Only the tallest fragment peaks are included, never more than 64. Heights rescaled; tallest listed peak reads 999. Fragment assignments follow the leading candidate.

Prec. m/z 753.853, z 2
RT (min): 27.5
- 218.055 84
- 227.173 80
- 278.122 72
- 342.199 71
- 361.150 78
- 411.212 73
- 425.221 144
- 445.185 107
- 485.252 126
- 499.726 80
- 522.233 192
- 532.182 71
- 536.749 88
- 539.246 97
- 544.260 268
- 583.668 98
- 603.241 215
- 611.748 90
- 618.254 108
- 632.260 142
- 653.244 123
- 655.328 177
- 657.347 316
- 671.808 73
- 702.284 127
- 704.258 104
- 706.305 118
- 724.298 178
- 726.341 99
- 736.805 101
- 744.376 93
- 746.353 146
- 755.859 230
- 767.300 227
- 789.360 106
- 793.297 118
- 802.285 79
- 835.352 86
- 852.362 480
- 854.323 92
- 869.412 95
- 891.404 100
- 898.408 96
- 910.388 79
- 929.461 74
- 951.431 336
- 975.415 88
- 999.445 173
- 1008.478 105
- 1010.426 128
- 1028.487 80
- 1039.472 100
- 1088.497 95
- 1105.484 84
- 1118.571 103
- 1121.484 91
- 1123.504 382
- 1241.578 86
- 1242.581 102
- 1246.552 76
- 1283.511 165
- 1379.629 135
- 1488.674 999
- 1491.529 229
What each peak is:
852.362 y7
951.431 y8
655.328 b6
539.246 b5-NH3
835.352 y7-NH3
1246.552 b11
Sequence: QNLEAVFADEENK [90%]
Modifications: none; Share of listed intensity explained: 13%; Backbone bonds with an ion: 3 of 12; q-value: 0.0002; Taxon: Periconia digitata; Measured neutral mass: 1505.691 Da; Residues the ladder does not order: Q1-A5, F7-E11, N12-K13

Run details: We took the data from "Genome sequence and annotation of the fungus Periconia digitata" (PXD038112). Taxonomy: Periconia digitata. Sample conditions: strain: Y3 (CNCM I-4278); material: mycelium. The proteins had been digested by trypsin. The data come from timsTOF Pro.